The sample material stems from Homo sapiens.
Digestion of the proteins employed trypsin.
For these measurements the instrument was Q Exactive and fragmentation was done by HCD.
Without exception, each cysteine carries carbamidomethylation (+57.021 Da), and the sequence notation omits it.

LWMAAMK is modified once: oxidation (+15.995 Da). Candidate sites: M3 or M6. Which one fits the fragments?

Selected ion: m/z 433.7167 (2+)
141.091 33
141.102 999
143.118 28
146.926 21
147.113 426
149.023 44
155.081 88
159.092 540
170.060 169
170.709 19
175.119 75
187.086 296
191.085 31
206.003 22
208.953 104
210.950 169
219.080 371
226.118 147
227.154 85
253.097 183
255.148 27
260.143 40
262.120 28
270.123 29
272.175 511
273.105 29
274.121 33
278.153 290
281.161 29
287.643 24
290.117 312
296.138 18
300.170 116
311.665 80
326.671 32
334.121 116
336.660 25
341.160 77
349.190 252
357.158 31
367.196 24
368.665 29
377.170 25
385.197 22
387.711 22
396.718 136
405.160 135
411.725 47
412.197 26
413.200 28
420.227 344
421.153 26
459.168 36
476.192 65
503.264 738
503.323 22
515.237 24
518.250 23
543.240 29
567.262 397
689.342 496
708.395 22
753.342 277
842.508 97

Modification at M3 explains y2 at 278.153, y3 at 349.190 and y4 at 420.227; modification at M6 does not. The modification is on M3: LWM(ox)AAMK.

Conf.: 0.99
Interpreted peaks: 147.113 = y1; 159.092 = imm(W); 260.143 = y2-H2O; 272.175 = a2; 274.121 = AAM internal; 278.153 = y2; 290.117 = M(ox)AA internal; 300.170 = b2; 349.190 = y3; 368.665 = y6-NH3++; 377.170 = y6++; 405.160 = WM(ox)A internal; 420.227 = y4; 476.192 = WM(ox)AA internal; 503.264 = y5-CH4SO; 567.262 = y5; 689.342 = y6-CH4SO; 753.342 = y6